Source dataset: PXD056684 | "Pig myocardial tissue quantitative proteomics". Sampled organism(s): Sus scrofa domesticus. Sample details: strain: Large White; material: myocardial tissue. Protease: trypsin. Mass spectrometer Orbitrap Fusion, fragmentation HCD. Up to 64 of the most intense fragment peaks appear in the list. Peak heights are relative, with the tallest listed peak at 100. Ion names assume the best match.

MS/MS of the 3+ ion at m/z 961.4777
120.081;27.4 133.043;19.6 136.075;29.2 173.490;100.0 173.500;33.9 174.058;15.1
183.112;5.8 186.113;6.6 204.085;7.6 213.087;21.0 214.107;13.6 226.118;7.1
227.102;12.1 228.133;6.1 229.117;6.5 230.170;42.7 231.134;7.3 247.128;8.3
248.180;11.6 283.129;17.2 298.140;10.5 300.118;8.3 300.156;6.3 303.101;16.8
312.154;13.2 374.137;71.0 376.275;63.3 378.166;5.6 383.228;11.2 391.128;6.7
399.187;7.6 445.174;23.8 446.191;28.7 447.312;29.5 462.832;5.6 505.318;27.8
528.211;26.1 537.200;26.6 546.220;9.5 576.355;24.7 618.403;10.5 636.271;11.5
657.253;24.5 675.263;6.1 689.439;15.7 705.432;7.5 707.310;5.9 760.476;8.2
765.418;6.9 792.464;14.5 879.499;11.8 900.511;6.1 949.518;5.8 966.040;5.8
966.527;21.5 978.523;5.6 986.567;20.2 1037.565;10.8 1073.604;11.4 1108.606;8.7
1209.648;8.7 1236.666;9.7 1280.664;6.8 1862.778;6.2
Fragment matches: imm F at 120.08; imm Y at 136.08; b1 at 174.06; PD internal at 213.09; PE internal at 227.10; VE internal at 229.12; cleaved tag at 230.17; PEA internal at 298.14; SPD internal at 300.12; b2 at 303.10; PDV internal at 312.15; b3 at 374.14; y1 at 376.28; TEF internal at 378.17; SPDV internal at 399.19; b4 at 445.17; y2 at 447.31; b5-H2O at 528.21; b5 at 546.22; y3 at 576.36; b6-H2O at 657.25; b6 at 675.26; y4 at 689.44; y5 at 760.48; y7 at 986.57; y8 at 1073.60; y9 at 1236.67
Top hit: [Acetyl]-MEAATEFVVESPDVVYSPEAIEAK[TMT6plex]
Confidence: 0.99
Mods: acetylation on the N-terminus and a TMT 6/10/11-plex tag on K24
Chemical formula: C126[13C]4H201N26[15N]O44S
Theoretical neutral mass: 2881.4146 Da
Error: -1.2 ppm
Measured neutral mass: 2881.411 Da